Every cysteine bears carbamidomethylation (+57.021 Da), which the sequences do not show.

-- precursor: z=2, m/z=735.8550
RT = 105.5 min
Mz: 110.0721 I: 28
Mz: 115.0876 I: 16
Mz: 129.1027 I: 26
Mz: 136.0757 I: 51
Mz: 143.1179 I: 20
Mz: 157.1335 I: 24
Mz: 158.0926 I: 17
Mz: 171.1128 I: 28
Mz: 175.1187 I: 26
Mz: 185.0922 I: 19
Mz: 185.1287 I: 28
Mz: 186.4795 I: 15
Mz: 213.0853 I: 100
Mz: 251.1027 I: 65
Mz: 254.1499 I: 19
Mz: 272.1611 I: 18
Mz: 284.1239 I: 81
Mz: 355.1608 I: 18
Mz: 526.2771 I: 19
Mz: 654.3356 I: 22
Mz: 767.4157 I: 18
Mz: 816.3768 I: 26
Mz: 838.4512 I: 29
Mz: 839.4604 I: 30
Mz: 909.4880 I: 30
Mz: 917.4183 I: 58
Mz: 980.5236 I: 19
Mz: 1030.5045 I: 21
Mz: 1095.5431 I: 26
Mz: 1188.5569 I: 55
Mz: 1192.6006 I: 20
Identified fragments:
  175.12 y(1)+ +R
  526.28 y(4)+ +FFG
  654.34 y(5)+ +Q
  767.42 y(6)+ +L
  838.45 y(7)+ +A
  909.49 y(8)+ +A
  980.52 y(9)+ +A
  1095.54 y(10)+ +D
  1192.60 y(11)+ +P
  158.09 y(1)-NH3+
  251.10 a(2)+
  284.12 int(PDA)
  355.16 int(PDAA)
  136.08 imm(Y)
  839.46 y(7)+ iso1
Best match: DYPDAAALQFFGR
Assignment confidence: very high
Modifications: none
Cleavages seen: 9 of 12
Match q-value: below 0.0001
Measured neutral mass: 1469.695 Da

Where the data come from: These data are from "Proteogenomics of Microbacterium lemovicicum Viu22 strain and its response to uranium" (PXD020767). Species sampled: Microbacterium sp. LEw-1055. Conditions of this sample: strain: Viu22. Digest: trypsin. Spectra were acquired on Q Exactive HF.